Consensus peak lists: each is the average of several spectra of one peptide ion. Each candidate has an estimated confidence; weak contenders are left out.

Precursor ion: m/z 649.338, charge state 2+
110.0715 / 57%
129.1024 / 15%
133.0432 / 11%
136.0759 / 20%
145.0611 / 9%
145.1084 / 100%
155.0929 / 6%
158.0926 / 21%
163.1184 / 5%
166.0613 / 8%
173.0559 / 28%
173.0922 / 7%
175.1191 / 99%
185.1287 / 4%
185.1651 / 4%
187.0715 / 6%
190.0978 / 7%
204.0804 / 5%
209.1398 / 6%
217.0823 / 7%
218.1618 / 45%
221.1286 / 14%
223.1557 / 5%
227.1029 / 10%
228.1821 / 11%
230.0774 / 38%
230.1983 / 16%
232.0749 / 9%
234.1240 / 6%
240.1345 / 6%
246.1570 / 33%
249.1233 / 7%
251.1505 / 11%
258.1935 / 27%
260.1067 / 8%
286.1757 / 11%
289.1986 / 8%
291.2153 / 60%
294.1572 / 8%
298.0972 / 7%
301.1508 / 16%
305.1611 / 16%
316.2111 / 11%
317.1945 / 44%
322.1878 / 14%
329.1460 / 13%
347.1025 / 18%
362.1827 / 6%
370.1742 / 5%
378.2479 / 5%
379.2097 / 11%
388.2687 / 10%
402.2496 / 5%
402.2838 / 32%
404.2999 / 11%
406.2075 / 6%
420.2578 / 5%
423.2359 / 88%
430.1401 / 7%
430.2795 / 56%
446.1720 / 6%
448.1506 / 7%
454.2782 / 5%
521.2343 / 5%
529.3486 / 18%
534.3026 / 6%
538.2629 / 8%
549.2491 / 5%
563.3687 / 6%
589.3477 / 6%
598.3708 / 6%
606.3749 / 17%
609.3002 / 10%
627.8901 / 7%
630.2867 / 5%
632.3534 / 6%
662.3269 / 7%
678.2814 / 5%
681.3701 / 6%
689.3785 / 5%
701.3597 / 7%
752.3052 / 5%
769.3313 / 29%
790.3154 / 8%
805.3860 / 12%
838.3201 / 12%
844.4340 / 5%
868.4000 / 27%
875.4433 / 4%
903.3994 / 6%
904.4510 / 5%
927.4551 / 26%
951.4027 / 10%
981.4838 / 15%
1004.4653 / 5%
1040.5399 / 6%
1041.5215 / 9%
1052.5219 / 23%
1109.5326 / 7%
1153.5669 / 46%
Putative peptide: [iTRAQ4plex]-TALVC[Carbamidomethyl]ADTFR
ID confidence: 99%
Monoisotopic mass: 1296.6618 Da | Matched intensity: 47%
Annotation:
133.0432,imm C(cam)
145.1084,cleaved tag
158.0926,y1-NH3
175.1191,y1
218.1618,a1
246.1570,b1
289.1986,a2
317.1945,b2
322.1878,y2
347.1025,int C[Carbamidomethyl]AD
402.2838,a3
406.2075,y3-NH3
423.2359,y3
430.2795,b3
446.1720,int VC[Carbamidomethyl]AD
448.1506,int C[Carbamidomethyl]ADT
521.2343,y4-NH3
529.3486,b4
538.2629,y4
609.3002,y5
689.3785,b5
752.3052,y6-NH3
769.3313,y6
868.4000,y7
875.4433,b7
981.4838,y8
1052.5219,y9

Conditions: This one is from Plasmodium falciparum. The spectra were recorded with HCD fragmentation.